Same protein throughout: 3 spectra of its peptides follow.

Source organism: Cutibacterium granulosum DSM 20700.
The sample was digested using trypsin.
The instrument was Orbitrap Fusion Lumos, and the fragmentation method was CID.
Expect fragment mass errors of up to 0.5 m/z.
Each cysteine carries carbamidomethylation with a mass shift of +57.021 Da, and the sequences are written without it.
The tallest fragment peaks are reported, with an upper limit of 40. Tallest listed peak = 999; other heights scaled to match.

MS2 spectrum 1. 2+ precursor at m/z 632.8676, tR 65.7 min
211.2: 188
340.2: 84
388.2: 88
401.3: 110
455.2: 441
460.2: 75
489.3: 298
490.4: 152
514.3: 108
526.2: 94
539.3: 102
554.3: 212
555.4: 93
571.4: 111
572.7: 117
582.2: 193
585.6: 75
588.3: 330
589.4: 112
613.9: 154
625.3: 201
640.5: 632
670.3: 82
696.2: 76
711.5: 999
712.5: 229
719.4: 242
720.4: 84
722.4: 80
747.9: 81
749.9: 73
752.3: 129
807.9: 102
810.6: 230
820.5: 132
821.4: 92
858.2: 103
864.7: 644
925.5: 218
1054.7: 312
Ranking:
* PLEDVAPAALLR 99%
Fragment assignments:
* 401.3 = y3 +LLR
* 640.5 = y6 +PAA
* 711.5 = y7 +A
* 810.6 = y8 +V
* 925.5 = y9 +D
* 1054.7 = y10 +E
* 211.2 = b2 +PL
* 340.2 = b3 +E
* 455.2 = b4 +D
* 554.3 = b5 +V
* 625.3 = b6 +A
* 722.4 = b7 +P
* 555.4 = b5 isotope
* 712.5 = y7 isotope

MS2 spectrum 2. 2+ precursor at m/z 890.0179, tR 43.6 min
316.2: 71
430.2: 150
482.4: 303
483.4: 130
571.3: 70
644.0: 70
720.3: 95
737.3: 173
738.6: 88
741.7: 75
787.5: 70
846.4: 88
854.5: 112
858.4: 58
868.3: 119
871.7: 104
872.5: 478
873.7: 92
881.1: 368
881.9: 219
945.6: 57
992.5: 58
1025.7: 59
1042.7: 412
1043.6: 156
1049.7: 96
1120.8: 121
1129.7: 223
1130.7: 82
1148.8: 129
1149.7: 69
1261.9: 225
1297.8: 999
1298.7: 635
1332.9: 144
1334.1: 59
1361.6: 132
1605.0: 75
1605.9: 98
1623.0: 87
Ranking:
* VLLRPASPGTGVIAGGSAR 99%
Fragment assignments:
* 787.5 = y9
* 945.6 = y11 +GT
* 1042.7 = y12 +P
* 1129.7 = y13 +S
* 1297.8 = y15 +PA
* 482.4 = b4
* 992.5 = b10
* 1049.7 = b11 +G
* 1148.8 = b12 +V
* 1261.9 = b13 +I
* 1332.9 = b14 +A
* 1605.0 = b18
* 316.2 = y3-NH3
* 430.2 = y5-NH3
* 1025.7 = y12-NH3
* 1120.8 = a12
* 881.1 = parent-H2O 2+
* 483.4 = b4 isotope
* 1043.6 = y12 isotope
* 1149.7 = b12 isotope
* 1298.7 = y15 isotope
* 1334.1 = b14 isotope

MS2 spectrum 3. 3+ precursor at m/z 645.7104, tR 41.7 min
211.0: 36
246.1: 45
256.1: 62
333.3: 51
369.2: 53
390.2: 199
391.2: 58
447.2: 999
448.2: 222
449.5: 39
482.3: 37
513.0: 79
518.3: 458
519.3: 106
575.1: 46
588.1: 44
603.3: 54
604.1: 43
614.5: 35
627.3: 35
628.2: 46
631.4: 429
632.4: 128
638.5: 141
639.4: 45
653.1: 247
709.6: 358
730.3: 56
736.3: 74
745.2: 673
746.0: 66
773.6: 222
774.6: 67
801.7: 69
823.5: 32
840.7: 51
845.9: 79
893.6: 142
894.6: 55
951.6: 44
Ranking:
* GVVLLRPASPGTGVIAGGSAR 99%
Fragment assignments:
* 246.1 = y2 +AR
* 333.3 = y3 +S
* 390.2 = y4 +G
* 447.2 = y5 +G
* 518.3 = y6 +A
* 631.4 = y7 +I
* 730.3 = y8 +V
* 840.7 = y18 2+
* 256.1 = b3 +GVV
* 369.2 = b4 +L
* 482.3 = b5 +L
* 638.5 = b6 +R
* 893.6 = b9 +PAS
* 603.3 = b13 2+
* 653.1 = b14 2+ +V
* 709.6 = b15 2+ +I
* 745.2 = b16 2+ +A
* 773.6 = b17 2+ +G
* 391.2 = y4 isotope
* 448.2 = y5 isotope
* 519.3 = y6 isotope
* 632.4 = y7 isotope
* 639.4 = b6 isotope
* 894.6 = b9 isotope

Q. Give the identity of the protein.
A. Small ribosomal subunit protein uS5 (rpsE, U1ETP5).

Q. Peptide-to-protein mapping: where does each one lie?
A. GVVLLRPASPGTGVIAGGSAR (113-133), VLLRPASPGTGVIAGGSAR (115-133), PLEDVAPAALLR (181-192).

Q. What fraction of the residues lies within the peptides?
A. The protein has 212 residues and they cover 33 of them (16%).